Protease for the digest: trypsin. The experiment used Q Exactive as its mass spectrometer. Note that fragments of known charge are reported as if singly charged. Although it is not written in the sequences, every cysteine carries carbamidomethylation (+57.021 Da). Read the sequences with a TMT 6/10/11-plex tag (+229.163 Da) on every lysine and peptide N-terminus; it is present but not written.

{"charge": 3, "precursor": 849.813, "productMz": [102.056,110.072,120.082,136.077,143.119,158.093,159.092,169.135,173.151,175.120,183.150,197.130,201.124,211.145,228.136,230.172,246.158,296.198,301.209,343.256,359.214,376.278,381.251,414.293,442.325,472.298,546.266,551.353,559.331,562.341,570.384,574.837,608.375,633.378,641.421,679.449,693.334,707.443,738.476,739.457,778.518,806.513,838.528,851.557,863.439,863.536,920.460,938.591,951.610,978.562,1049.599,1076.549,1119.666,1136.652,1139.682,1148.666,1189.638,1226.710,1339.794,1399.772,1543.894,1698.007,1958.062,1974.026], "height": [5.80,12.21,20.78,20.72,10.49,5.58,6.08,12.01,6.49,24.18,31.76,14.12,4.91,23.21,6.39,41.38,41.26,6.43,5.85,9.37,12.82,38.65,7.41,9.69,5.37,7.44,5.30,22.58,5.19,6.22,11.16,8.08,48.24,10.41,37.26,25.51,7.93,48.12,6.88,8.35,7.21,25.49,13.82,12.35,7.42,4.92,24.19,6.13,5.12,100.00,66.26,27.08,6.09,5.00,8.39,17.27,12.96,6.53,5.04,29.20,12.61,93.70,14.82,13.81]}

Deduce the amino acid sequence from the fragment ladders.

From precursor m/z 849.813 and charge 3+, the neutral mass comes to 2546.417 Da.

y ladder (C-terminus first), start = water + proton (19.018):
y1 175.120: +156.102 = R
y2 246.158: +71.038 = A
y? 546.266: +300.108 = a gap (could be H + Y, or N + W, in either order)
y? 693.334: +147.068 = F
y? 863.439: +170.105 = a gap (could be A + V, or G + L/I, in either order)
y? 920.460: +57.021 = G
y? 1076.549: +156.089 = a gap (could be R, or G + V, in either order)
y? 1189.638: +113.089 = L/I
y? 1399.772: +210.134 = a gap (could be L/I + P, in either order)
The whole peptide (MH+) lies 1147.65 above the last y ion, matching a gap that this step does not resolve

The b series goes from the N-terminus, and its starting value is a proton (1.007):
b1 301.209: +300.202 = A with the terminal +229.16
b2 414.293: +113.084 = L/I
b3 551.353: +137.060 = H
b4 608.375: +57.022 = G
b5 707.443: +99.068 = V
b6 806.513: +99.070 = V
b7 863.536: +57.023 = G
b8 978.562: +115.026 = D
b9 1049.599: +71.037 = A
b10 1148.666: +99.067 = V

Reading, N- to C-terminus: ALHGVVGDAV[210.134]L[156.089]G[170.105]F[300.108]AR (unresolved stretches are given as masses). Each L may be isoleucine.

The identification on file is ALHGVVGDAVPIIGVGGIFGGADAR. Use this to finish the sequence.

- PI: calculated 210.137, observed 210.134
- GV: calculated 156.090, observed 156.089
- GI: calculated 170.106, observed 170.105
- GGAD: calculated 300.107, observed 300.108
Total: 2546.417 Da calculated, 2546.417 Da from the precursor.

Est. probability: 99%
Annotation:
| m/z | ion |
|---|---|
| 110.072 | imm H |
| 120.082 | imm F |
| 158.093 | y1-NH3 |
| 169.135 | int(VP-CO) |
| 175.120 | y1 |
| 183.150 | int(PI-CO) |
| 197.130 | int(VP) |
| 211.145 | int(PI) |
| 228.136 | int(GGI) |
| 230.172 | tag ion |
| 246.158 | y2 |
| 301.209 | b1 |
| 381.251 | int(AVPI) |
| 414.293 | b2 |
| 546.266 | y6 |
| 551.353 | b3 |
| 574.837 | b10(2+) |
| 608.375 | b4 |
| 679.449 | a5 |
| 693.334 | y7 |
| 707.443 | b5 |
| 778.518 | a6 |
| 806.513 | b6 |
| 863.439 | y9 |
| 863.536 | b7 |
| 920.460 | y10 |
| 978.562 | b8 |
| 1049.599 | b9 |
| 1076.549 | y12 |
| 1148.666 | b10 |
| 1189.638 | y13 |
| 1399.772 | y15 |